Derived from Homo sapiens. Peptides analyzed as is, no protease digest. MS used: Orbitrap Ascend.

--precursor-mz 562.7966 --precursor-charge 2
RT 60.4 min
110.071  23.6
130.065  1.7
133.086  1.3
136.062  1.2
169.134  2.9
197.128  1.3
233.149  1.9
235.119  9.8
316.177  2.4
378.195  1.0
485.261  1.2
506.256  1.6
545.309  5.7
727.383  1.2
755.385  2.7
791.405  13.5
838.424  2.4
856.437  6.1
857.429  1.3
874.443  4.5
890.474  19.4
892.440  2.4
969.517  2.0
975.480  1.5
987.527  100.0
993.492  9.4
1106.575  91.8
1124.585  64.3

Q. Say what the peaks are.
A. imm(H) = 110.071, int PV-28 = 169.134, int PV = 197.128, y2 = 233.149, b2 = 235.119, b3-18 = 316.177, y8-18^2 = 485.261, int PVSREW = 755.385, y6 = 791.405, y7 = 890.474, b7 = 892.440, y8-18 = 969.517, b8-18 = 975.480, y8 = 987.527, b8 = 993.492, prec = 1124.585

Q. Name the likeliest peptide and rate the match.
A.
  HPVSREWTL, secure, 99%

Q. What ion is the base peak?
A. The peak at m/z 987.527 belongs to y8, i.e. the last 8 residues (PVSREWTL), charge 1+.